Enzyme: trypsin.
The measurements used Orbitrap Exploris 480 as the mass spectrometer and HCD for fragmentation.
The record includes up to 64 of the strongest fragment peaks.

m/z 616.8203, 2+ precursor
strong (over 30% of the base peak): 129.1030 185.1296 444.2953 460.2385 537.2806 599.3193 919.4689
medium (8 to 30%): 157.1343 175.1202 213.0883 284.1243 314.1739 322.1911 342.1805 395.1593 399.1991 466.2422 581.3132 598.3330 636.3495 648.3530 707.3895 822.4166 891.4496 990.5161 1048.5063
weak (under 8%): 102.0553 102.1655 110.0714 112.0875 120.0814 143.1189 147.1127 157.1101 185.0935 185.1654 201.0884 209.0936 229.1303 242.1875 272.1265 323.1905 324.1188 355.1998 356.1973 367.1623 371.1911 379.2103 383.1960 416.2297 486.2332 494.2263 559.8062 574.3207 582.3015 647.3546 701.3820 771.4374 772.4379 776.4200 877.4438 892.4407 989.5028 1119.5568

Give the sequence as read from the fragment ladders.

Precursor neutral mass is 1231.626 Da (m/z 616.8203, charge state 2+).

Starting from water plus a proton (19.018), the y series reads from the C-terminus:
y1 175.1202: +156.1024 = R
y2 322.1911: +147.0709 = F
y3 379.2103: +57.0192 = G
y4 466.2422: +87.0319 = S
y5 537.2806: +71.0384 = A
y6 636.3495: +99.0689 = V
y7 707.3895: +71.0400 = A
y8 822.4166: +115.0271 = D
y9 919.4689: +97.0523 = P
y10 1048.5063: +129.0374 = E
y11 1119.5568: +71.0505 = A
From the end of the y ladder to the whole peptide (MH+): 113.08 = L/I

b ions read from the N-terminal end; the starting point is a proton (1.007):
b2 185.1296: +184.1223 = perhaps A + L/I (order unknown)
b3 314.1739: +129.0443 = E

For the matched peptide, LAEPDAVASGFR, the calculated mass is 1231.620 Da. The mass differences alone cannot distinguish L from I.

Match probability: 0.99
Fragment ions: imm(E) at 102.0553; imm(R-NH3) at 112.0875; imm(F) at 120.0814; y1-H2O at 157.1101; a2 at 157.1343; y1 at 175.1202; internal PD-CO at 185.0935; b2 at 185.1296; internal AE at 201.0884; internal PD at 213.0883; internal PDA at 284.1243; b3 at 314.1739; y2 at 322.1911; y3 at 379.2103; internal PDAV at 383.1960; y9++ at 460.2385; y4 at 466.2422; y5 at 537.2806; y6 at 636.3495; y7 at 707.3895; y8 at 822.4166; y9 at 919.4689; y10 at 1048.5063; y11 at 1119.5568